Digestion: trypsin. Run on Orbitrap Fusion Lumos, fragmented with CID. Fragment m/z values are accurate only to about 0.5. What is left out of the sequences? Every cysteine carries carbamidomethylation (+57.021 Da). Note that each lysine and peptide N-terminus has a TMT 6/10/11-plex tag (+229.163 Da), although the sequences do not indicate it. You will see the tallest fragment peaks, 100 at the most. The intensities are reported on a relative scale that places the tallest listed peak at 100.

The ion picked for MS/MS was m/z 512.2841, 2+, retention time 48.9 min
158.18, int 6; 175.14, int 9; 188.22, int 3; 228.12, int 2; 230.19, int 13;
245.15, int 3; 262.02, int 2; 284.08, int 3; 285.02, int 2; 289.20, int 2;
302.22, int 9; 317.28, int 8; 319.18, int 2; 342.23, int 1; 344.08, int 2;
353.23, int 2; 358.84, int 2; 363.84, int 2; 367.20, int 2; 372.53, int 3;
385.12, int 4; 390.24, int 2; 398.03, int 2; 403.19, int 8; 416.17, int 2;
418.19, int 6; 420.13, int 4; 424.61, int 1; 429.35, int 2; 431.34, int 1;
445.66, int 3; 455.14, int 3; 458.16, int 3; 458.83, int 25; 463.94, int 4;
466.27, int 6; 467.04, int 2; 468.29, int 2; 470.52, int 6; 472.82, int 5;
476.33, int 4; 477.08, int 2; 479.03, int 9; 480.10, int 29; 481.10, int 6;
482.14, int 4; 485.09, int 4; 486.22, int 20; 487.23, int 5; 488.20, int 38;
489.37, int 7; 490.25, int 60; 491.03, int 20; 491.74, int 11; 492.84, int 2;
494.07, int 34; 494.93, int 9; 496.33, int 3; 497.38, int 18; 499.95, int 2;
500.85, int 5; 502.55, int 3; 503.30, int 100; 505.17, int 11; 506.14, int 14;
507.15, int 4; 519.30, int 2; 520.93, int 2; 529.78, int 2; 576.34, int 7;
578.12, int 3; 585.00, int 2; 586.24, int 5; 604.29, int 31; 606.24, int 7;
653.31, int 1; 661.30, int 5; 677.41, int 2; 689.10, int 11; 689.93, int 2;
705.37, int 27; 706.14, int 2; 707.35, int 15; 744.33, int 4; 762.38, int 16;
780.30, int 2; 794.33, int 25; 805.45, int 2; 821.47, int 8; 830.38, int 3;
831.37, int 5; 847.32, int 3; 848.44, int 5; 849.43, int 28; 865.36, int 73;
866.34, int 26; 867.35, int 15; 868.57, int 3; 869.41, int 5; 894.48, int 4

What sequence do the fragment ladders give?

For precursor m/z 512.2841 and charge 2+: neutral mass 1022.554 Da.

y series, C-terminal end first, starting from the mass of water plus a proton (19.018):
y1 175.14: +156.12 = R
y3 319.18: +144.04 = possibly G + S (order not shown)
y4 420.13: +100.95 = T
y5 519.30: +99.17 = V
y6 606.24: +86.94 = S
y7 707.35: +101.11 = T
Taking the last y ion from MH+ leaves 316.21 = S with the terminal +229.16

The b-ion series, read from the N-terminus, with a start of 1.007 (one proton):
b1 317.28: +316.27 = S with the terminal +229.16
b2 418.19: +100.91 = T
b3 505.17: +86.98 = S
b4 604.29: +99.12 = V
b5 705.37: +101.08 = T
b6 762.38: +57.01 = G
b7 849.43: +87.05 = S
Step from the final b ion to the whole peptide (MH+ - H2O): 156.12 = R

The spectrum matches STSVTGSR, whose calculated mass is 1022.556 Da.

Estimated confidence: very high, 99%
Fragment assignments: 175.14 = y1, 289.20 = a1, 317.28 = b1, 319.18 = y3, 390.24 = a2, 403.19 = y4-NH3, 418.19 = b2, 420.13 = y4, 503.30 = parent-H2O++, 505.17 = b3, 519.30 = y5, 576.34 = a4, 586.24 = b4-H2O, 604.29 = b4, 606.24 = y6, 677.41 = a5, 705.37 = b5, 707.35 = y7, 744.33 = b6-H2O, 762.38 = b6, 821.47 = a7, 831.37 = b7-H2O, 849.43 = b7